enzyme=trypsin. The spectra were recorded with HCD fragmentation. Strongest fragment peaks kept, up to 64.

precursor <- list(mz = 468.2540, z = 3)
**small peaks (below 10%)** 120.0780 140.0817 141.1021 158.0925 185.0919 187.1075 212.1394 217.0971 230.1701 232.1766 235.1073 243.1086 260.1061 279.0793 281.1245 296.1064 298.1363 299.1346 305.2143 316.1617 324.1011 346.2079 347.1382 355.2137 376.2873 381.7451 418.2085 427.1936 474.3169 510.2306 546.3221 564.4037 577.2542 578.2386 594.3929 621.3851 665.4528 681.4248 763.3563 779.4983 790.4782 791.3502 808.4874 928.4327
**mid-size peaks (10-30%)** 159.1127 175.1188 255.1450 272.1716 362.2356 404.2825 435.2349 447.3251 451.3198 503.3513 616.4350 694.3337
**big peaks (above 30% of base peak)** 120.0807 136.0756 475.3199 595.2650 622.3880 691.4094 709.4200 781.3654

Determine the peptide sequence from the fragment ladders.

With a charge of 3+, the precursor at m/z 468.2540 amounts to 1401.740 Da as a neutral molecule.

Series: y; read from: C-terminus; start: water plus a proton (19.018):
y1 175.1188: +156.1010 = R
y2 272.1716: +97.0528 = P
y3 435.2349: +163.0633 = Y
y4 595.2650: +160.0301 = C(+57.02)
y5 694.3337: +99.0687 = V
y6 781.3654: +87.0317 = S
y7 928.4327: +147.0673 = F
MH+ - last y ion: 474.31 = possibly A + V, or G + L/I, after taking off the terminal +304.21

b series, N-terminal residue first, counted from a proton (1.007):
b1 362.2356: +361.2283 = G with the terminal +304.21
b2 475.3199: +113.0843 = L/I
b3 622.3880: +147.0681 = F
b4 709.4200: +87.0320 = S
b5 808.4874: +99.0674 = V

Result: (tmtpro)-GLFSVC(cam)YPR, 1401.740 Da (calculated). Telling L from I takes more than these masses.

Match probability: 99%
What each peak is:
  120.0807 imm F
  136.0756 imm Y
  158.0925 y1-NH3
  159.1127 SV-CO internal
  175.1188 y1
  187.1075 SV internal
  217.0971 FS-H2O internal
  235.1073 FS internal
  255.1450 y2-NH3
  260.1061 VC(cam) internal
  272.1716 y2
  296.1064 C(cam)Y-CO internal
  298.1363 y4^2
  305.2143 cleaved tag
  324.1011 C(cam)Y internal
  347.1382 SVC(cam) internal
  362.2356 b1
  418.2085 y3-NH3
  435.2349 y3
  447.3251 a2
  475.3199 b2
  577.2542 y4-H2O
  578.2386 y4-NH3
  594.3929 a3
  595.2650 y4
  622.3880 b3
  681.4248 a4
  691.4094 b4-H2O
  694.3337 y5
  709.4200 b4
  763.3563 y6-H2O
  781.3654 y6
  790.4782 b5-H2O
  808.4874 b5
  928.4327 y7